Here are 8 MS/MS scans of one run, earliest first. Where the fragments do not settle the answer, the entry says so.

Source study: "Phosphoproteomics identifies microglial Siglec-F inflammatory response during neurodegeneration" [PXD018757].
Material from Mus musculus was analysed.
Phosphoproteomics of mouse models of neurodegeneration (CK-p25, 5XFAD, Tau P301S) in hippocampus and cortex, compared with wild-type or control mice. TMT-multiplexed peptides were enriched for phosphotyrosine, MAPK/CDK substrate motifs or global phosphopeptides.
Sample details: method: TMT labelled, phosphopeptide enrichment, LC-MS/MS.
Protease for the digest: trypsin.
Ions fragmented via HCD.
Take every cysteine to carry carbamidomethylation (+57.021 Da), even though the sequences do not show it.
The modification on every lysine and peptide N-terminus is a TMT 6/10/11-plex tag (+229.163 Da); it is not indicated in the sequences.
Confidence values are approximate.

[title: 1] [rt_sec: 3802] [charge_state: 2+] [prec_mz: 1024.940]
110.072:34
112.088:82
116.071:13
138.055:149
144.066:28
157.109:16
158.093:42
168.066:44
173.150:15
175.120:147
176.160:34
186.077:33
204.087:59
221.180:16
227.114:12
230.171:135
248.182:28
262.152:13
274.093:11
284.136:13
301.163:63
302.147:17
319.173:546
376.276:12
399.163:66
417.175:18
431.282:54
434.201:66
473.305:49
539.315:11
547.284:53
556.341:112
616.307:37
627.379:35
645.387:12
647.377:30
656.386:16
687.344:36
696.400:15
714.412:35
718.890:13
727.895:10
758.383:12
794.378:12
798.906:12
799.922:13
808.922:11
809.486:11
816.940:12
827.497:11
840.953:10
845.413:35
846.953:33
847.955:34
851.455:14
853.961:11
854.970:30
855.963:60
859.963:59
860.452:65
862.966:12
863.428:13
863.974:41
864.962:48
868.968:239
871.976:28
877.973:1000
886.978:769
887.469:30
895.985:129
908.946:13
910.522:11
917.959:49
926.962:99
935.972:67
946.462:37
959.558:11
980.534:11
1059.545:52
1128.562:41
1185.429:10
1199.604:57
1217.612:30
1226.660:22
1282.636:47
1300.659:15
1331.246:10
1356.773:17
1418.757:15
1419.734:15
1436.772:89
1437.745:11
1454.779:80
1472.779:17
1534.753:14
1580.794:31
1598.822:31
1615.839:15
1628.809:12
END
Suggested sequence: SRT(+79.97)AS(+79.97)LTSAAS(+79.97)IDGSR
Est. probability: 65%
Not ruled out: S(+79.97)RTAS(+79.97)LTSAAS(+79.97)IDGSR (prob. 10%); SRT(+79.97)ASLT(+79.97)SAAS(+79.97)IDGSR (prob. 10%); SRTAS(+79.97)LT(+79.97)SAAS(+79.97)IDGSR (prob. 5%)
Positional isomers that this scan does not fully resolve.
From protein: Protein NDRG2 (Ndrg2, Q9QYG0)
What each peak is (best match): y3 at 319.173 | y1 at 175.120 | cleaved tag at 230.171 | b3-H3PO4 at 556.341 | imm(R-NH3) at 112.088 | y4 at 434.201 | y3-H2O at 301.163 | y5 at 547.284 | y11-H3PO4 at 1059.545 | b2 at 473.305 | y1-NH3 at 158.093 | y10-H3PO4 at 946.462 | y6-H3PO4 at 616.307 | y7-H3PO4 at 687.344 | y9-H3PO4 at 845.413 | b4-H3PO4 at 627.379 | y4-NH3 at 417.175 | y3-NH3 at 302.147 | y1-H2O at 157.109 | y2 at 262.152 | y8-H3PO4 at 758.383 | b5-H3PO4 at 794.378

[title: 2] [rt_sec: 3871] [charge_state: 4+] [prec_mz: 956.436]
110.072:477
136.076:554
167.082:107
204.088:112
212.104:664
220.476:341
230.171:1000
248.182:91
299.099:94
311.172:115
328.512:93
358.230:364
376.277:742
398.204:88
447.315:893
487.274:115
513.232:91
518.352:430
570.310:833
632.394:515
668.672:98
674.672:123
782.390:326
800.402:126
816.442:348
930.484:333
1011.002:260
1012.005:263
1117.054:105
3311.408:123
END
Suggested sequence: QET(+79.97)PDHPKEGASSSEPNVSDYNS(+79.97)DNAAK picked at isotope +1
Est. probability: 55%
Not ruled out: QETPDHPKEGAS(+79.97)SSEPNVSDYNS(+79.97)DNAAK picked at isotope +1 (prob. 10%); QETPDHPKEGASS(+79.97)SEPNVSDYNS(+79.97)DNAAK picked at isotope +1 (prob. 10%); QETPDHPKEGASSS(+79.97)EPNVSDYNS(+79.97)DNAAK picked at isotope +1 (prob. 10%)
Positional isomers that this scan does not fully resolve.
From protein: Diacylglycerol kinase gamma (Dgkg, Q91WG7)
What each peak is (best match): cleaved tag at 230.171 | y2 at 447.315 | b3-H3PO4 at 570.310 | y1 at 376.277 | internal-PN at 212.104 | imm(Y) at 136.076 | y4 at 632.394 | imm(H) at 110.072 | y3 at 518.352 | b1 at 358.230 | y6-H3PO4 at 816.442 | y7-H3PO4 at 930.484 | b5-H3PO4 at 782.390 | b15-H3PO4++ at 1011.002 | internal-PNV at 311.172 | b2 at 487.274 | internal-PNVSD at 513.232 | internal-PNVS at 398.204

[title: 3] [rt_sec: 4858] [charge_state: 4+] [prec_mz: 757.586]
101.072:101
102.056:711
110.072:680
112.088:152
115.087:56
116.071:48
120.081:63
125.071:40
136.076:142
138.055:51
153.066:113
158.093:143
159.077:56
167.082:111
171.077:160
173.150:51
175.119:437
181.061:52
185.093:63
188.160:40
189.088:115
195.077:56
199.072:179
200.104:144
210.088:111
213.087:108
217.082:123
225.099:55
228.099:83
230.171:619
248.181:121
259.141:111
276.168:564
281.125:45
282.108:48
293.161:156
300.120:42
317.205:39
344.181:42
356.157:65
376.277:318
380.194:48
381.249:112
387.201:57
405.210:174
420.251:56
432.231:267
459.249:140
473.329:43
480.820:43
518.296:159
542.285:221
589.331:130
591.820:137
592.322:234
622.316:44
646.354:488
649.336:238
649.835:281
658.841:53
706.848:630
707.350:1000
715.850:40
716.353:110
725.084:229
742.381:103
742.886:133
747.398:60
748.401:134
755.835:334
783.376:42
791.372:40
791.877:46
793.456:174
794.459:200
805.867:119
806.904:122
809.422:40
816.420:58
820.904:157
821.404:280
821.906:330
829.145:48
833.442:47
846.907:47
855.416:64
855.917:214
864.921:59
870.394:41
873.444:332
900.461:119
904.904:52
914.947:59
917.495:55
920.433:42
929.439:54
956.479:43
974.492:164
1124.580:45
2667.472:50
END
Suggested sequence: SDISERPS(+79.97)VDDVESETGS(+79.97)TGALETR picked at isotope +1
Est. probability: 95%
Not ruled out: none
Stretches of unproven order: I3-R6, P7-D11, V12-S18
What each peak is: b11-H3PO4++ M+1 at 707.350 | imm(E) at 102.056 | b11-H3PO4++ at 706.848 | cleaved tag at 230.171 | y2 at 276.168 | y6 at 646.354 | y1 at 175.119 | b11++ at 755.835 | y9-H3PO4 at 873.444 | b13-H3PO4++ M+2 at 821.906 | b10-H3PO4++ M+1 at 649.835 | b13-H3PO4++ M+1 at 821.404 | b2 at 432.231 | b10-H3PO4++ at 649.336 | b9-H3PO4++ M+1 at 592.322 | b8-H3PO4++ at 542.285 | y3 at 405.210 | y10-H3PO4 at 974.492 | y4 at 518.296 | b13-H3PO4++ at 820.904 | imm(R-NH3) at 112.088 | y1-NH3 at 158.093 | b6++ at 459.249 | b9-H3PO4++ at 591.820 | y7 M+1 at 748.401 | y5 at 589.331 | b6-NH3 at 900.461 | y2-NH3 at 259.141 | y7 at 747.398 | y8-H3PO4 at 816.420 | y3-H2O at 387.201 | b6 at 917.495 | b14-NH3++ at 904.904 | internal-LET at 344.181 | b1 at 317.205

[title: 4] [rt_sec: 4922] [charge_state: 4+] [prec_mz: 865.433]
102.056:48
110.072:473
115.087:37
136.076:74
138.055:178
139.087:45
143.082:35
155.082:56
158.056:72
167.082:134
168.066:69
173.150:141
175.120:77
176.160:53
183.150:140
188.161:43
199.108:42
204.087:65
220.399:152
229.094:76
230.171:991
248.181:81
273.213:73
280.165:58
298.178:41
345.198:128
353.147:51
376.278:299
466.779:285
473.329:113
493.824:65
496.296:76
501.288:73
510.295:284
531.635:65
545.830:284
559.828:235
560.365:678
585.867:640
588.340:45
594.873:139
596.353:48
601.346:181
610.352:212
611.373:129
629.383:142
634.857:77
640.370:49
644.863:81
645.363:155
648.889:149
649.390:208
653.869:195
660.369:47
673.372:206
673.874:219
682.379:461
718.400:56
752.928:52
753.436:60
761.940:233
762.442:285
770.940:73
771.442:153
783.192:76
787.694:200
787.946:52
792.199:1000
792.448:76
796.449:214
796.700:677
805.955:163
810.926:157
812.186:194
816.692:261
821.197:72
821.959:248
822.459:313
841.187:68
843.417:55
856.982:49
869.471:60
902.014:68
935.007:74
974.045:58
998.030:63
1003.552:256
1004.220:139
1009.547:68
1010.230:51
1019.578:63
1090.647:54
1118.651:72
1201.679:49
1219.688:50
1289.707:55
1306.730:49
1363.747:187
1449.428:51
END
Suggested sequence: DKTESVTSGPLS(+79.97)PEGS(+79.97)PSKS(+79.97)PSK
Est. probability: 98%
Not ruled out: none
From protein: Beta-adducin (Add2, Q9QYB8)
Stretches of unproven order: K2-E4, P10-S16, P17-S20, P21-S22
What each peak is: cleaved tag at 230.171 | y3 at 560.365 | y7-H3PO4++ at 585.867 | b9++ at 682.379 | b12-H3PO4++ M+1 at 822.459 | y1 at 376.278 | b4++ at 466.779 | b5++ at 510.295 | b12-H3PO4++ at 821.959 | b6++ at 559.828 | b9-H2O++ M+1 at 673.874 | b7++ at 610.352 | b9-H2O++ at 673.372 | b8++ at 653.869 | b9 at 1363.747 | b7-H2O++ at 601.346 | y11-H3PO4++ at 810.926 | y4-H3PO4 at 629.383 | b1 at 345.198 | b8-H2O++ at 644.863 | y7++ at 634.857 | b14-H3PO4++ at 935.007 | b5-H2O++ at 501.288 | b6 at 1118.651 | y5-H3PO4++ at 493.824 | b5 at 1019.578 | b8-NH3 at 1289.707 | b7 at 1219.688 | b8 at 1306.730 | b7-H2O at 1201.679 | imm(E) at 102.056

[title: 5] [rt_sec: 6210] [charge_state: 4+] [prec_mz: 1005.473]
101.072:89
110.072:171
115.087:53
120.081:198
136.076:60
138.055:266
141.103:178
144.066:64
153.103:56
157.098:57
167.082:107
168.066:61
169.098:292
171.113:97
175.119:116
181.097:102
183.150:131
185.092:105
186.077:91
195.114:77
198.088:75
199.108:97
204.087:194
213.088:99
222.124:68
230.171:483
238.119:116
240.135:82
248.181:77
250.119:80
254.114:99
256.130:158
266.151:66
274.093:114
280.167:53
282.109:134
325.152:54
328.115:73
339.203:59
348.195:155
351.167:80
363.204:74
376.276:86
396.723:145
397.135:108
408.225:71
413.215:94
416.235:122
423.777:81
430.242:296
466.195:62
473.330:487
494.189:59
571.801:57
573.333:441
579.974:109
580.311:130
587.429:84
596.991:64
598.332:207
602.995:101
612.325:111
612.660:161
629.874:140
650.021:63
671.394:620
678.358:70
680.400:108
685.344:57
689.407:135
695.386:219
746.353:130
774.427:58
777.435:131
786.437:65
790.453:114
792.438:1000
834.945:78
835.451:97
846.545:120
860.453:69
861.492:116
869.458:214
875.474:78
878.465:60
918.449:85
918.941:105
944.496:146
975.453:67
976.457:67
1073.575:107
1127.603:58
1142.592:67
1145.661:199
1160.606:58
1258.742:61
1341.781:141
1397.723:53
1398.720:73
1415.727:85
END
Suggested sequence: KGTTPSDLT(+79.97)PDDS(+79.97)PLQSFPAS(+79.97)PTSTPPPAPASR
Est. probability: 45%
Not ruled out: KGTTPSDLT(+79.97)PDDSPLQS(+79.97)FPAS(+79.97)PTSTPPPAPASR (prob. 30%); KGTTPSDLTPDDS(+79.97)PLQS(+79.97)FPASPTST(+79.97)PPPAPASR (prob. 5%); KGTTPSDLT(+79.97)PDDS(+79.97)PLQS(+79.97)FPASPTSTPPPAPASR (prob. 5%)
Positional isomers that this scan does not fully resolve.
From protein: Junctophilin-3 (Jph3, Q9ET77)
What each peak is (best match): y8 at 792.438 | b9-H3PO4++ at 671.394 | cleaved tag at 230.171 | b7++ at 573.333 | y4 at 430.242 | y7 at 695.386 | y6 at 598.332 | b7 at 1145.661 | imm(F) at 120.081 | internal-PAS at 256.130 | y7++ at 348.195 | y8++ at 396.723 | b9-H3PO4 at 1341.781 | b8++ at 629.874 | b11-H3PO4++ at 777.435 | b4 at 846.545 | y1 at 175.119 | internal-PAS-H2O at 238.119 | b12-H3PO4++ M+1 at 835.451 | y4-NH3 at 413.215 | imm(Q) at 101.072 | y15-H3PO4 at 1415.727 | b13-H3PO4++ at 918.449 | b1 at 587.429 | internal-APA at 240.135 | b4++ at 423.777 | b12-H3PO4++ at 834.945 | y9-H2O at 875.474 | internal-PPPA at 363.204 | internal-PDD at 328.115 | y7-NH3 at 678.358 | internal-PPA at 266.151 | b8 at 1258.742 | internal-PLQ at 339.203 | y8-H2O at 774.427 | y12-H2O at 1160.606

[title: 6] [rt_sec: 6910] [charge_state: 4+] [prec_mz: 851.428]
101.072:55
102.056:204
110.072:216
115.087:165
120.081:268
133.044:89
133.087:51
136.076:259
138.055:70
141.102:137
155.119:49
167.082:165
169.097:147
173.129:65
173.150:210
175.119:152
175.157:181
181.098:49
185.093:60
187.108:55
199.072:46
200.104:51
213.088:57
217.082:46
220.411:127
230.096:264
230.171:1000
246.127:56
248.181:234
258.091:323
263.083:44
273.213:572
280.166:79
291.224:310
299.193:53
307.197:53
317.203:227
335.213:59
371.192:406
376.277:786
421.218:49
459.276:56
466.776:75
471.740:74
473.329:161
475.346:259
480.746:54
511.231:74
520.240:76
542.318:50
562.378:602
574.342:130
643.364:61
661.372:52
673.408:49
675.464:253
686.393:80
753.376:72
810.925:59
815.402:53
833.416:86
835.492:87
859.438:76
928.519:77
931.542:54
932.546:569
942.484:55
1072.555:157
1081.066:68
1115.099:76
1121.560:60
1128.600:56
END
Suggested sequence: SLSGST(+79.97)N(+0.98)T(+79.97)VSSEGVTKDSIPCLSVK picked at isotope +1
Est. probability: 35%
Not ruled out: SLSGST(+79.97)NT(+79.97)VSSEGVTKDSIPCLSVK picked at isotope +2 (prob. 20%); SLSGSTNT(+79.97)VS(+79.97)SEGVTKDSIPCLSVK picked at isotope +2 (prob. 5%); SLSGSTNT(+79.97)VSS(+79.97)EGVTKDSIPCLSVK picked at isotope +2 (prob. 5%)
What each peak is (best match): cleaved tag at 230.171 | y1 at 376.277 | y3 at 562.378 | y6 at 932.546 | y2 at 475.346 | y4 at 675.464 | b1 at 317.203 | imm(E) at 102.056 | b4 at 574.342 | imm(C(cam)) at 133.044 | y5 at 835.492 | b7-H3PO4 at 859.438 | y6++ at 466.776 | b5-H2O at 643.364 | y13++ at 931.542 | b5 at 661.372 | internal-VTKD at 673.408

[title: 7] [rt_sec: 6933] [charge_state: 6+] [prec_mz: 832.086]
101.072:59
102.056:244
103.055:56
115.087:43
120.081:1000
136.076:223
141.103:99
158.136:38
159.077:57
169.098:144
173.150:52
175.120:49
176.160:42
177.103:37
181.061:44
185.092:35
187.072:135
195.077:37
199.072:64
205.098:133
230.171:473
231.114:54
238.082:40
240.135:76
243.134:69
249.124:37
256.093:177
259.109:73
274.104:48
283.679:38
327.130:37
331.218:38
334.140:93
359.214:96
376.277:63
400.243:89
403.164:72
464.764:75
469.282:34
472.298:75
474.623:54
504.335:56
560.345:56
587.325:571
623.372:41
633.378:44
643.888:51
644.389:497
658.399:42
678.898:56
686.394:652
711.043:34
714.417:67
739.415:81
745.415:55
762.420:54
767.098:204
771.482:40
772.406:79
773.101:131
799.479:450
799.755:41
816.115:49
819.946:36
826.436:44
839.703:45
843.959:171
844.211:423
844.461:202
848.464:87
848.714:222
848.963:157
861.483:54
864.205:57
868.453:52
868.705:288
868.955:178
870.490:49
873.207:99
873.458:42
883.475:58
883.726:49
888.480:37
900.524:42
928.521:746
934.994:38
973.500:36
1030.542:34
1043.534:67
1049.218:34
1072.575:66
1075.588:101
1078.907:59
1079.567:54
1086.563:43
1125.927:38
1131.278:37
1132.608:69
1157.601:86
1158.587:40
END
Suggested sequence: EIDVLEFGESAPAASKENSAAPS(+79.97)PGRPQSAS(+79.97)PAKEEQK picked at isotope +1
Est. probability: 60%
Not ruled out: EIDVLEFGES(+79.97)APAASKENSAAPSPGRPQSAS(+79.97)PAKEEQK picked at isotope +1 (prob. 10%); EIDVLEFGESAPAASKENSAAPSPGRPQS(+79.97)AS(+79.97)PAKEEQK picked at isotope +1 (prob. 5%); EIDVLEFGESAPAASKENS(+79.97)AAPSPGRPQSAS(+79.97)PAKEEQK picked at isotope +1 (prob. 5%)
Positional isomers that this scan does not fully resolve.
From protein: Paralemmin-1 (Palm, Q9Z0P4)
What each peak is (best match): imm(F) at 120.081 | b6 at 928.521 | b4 at 686.394 | b3 at 587.325 | y7++ at 644.389 | cleaved tag at 230.171 | b5 at 799.479 | imm(E) at 102.056 | internal-GES-H2O at 256.093 | internal-AP at 169.098 | internal-GE at 187.072 | internal-FG at 205.098 | b7 at 1075.588 | internal-AP-CO at 141.103 | b1 at 359.214 | internal-EFG at 334.140 | internal-APA at 240.135 | b2 at 472.298 | b8 at 1132.608 | internal-LE at 243.134 | y9-H3PO4++ at 714.417 | y1 at 376.277 | imm(Q) at 101.072 | internal-SA at 159.077 | y2 at 504.335 | y8-H3PO4++ at 678.898 | y5++ at 560.345 | y4 at 762.420 | y12-H3PO4++ at 870.490 | internal-GES at 274.104 | y3 at 633.378 | a4 at 658.399 | a6 at 900.524 | a5 at 771.482 | a1 at 331.218 | internal-FG-CO at 177.103

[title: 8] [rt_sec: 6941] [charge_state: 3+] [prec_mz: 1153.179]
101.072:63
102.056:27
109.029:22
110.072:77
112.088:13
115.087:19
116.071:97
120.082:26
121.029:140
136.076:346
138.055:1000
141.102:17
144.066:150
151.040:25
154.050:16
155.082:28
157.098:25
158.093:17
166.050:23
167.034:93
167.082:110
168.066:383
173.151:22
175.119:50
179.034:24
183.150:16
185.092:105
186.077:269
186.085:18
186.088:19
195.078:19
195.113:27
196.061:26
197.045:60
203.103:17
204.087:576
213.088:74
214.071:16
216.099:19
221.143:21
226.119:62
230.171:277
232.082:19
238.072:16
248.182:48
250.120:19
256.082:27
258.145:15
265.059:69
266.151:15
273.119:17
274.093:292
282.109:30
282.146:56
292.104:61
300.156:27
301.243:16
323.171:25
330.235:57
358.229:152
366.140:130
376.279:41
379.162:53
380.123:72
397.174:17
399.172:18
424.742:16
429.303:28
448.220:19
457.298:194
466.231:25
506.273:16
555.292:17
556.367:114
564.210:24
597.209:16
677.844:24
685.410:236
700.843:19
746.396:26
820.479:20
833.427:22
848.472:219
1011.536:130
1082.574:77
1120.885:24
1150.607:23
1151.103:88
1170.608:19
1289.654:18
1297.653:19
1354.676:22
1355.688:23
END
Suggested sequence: QVVEYYASQGIS(+79.97)PGAPRPSTPAM(+15.99)T(+79.97)PSPS(+79.97)P
Est. probability: 20%
Not ruled out: QVVEYYASQGIS(+79.97)PGAPRPST(+79.97)PAM(+15.99)T(+79.97)PSPSP (prob. 15%); QVVEYYASQGIS(+79.97)PGAPRPST(+79.97)PAM(+15.99)TPSPS(+79.97)P (prob. 10%); QVVEYYASQGISPGAPRPST(+79.97)PAM(+15.99)T(+79.97)PSPS(+79.97)P (prob. 5%)
Positional isomers that this scan does not fully resolve.
What each peak is (best match): imm(Y) at 136.076 | cleaved tag at 230.171 | b4 at 685.410 | b5 at 848.472 | b2 at 457.298 | b1 at 358.229 | b6 at 1011.536 | b3 at 556.367 | y2-H3PO4 at 185.092 | y1 at 116.071 | b7 at 1082.574 | y3 at 380.123 | y2-H2O at 265.059 | imm(Q) at 101.072 | internal-PGA at 226.119 | a1 at 330.235 | y3-H3PO4 at 282.146 | a2 at 429.303 | imm(E) at 102.056 | internal-PGAP at 323.171 | y5-H3PO4 at 466.231 | y5 at 564.210 | b20-H3PO4++ at 1150.607 | b10 M+1 at 1355.688 | b10 at 1354.676 | a5 at 820.479 | internal-SQG at 273.119 | imm(R-NH3) at 112.088